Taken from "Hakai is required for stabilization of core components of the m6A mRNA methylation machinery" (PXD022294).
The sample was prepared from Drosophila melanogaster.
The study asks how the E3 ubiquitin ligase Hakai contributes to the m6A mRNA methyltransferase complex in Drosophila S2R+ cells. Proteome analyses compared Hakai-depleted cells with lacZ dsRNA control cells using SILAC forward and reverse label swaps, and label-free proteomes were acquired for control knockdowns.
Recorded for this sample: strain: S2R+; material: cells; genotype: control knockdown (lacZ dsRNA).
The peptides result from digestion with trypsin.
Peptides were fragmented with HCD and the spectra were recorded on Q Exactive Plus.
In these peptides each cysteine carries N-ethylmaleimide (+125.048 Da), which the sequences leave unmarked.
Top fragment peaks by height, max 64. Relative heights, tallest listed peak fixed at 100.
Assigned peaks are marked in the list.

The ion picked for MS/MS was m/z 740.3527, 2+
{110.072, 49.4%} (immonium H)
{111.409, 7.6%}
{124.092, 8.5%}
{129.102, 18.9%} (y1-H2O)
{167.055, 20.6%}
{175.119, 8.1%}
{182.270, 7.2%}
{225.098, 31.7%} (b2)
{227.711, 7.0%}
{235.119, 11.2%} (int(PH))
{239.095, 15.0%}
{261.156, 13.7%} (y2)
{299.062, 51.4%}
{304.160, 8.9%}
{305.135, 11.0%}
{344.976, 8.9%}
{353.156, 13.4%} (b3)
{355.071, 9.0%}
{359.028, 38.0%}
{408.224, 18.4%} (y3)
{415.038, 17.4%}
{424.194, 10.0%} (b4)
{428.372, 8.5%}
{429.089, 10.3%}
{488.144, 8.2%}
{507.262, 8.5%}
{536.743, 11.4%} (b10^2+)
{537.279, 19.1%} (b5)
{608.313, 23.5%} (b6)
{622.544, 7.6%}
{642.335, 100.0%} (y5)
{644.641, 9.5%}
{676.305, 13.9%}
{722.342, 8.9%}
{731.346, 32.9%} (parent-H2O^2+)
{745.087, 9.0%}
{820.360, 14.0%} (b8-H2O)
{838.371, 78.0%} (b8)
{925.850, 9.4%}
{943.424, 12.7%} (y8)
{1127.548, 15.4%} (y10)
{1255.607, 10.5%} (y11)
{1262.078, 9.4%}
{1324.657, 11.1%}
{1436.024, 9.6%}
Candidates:
#1 HSQALADDPHFNK - confident, 99%
Calculated monoisotopic mass: 1478.6902 Da
Mass error: +0.4 ppm
Bond coverage: 8 of 12
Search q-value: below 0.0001
Precursor neutral mass: 1478.691 Da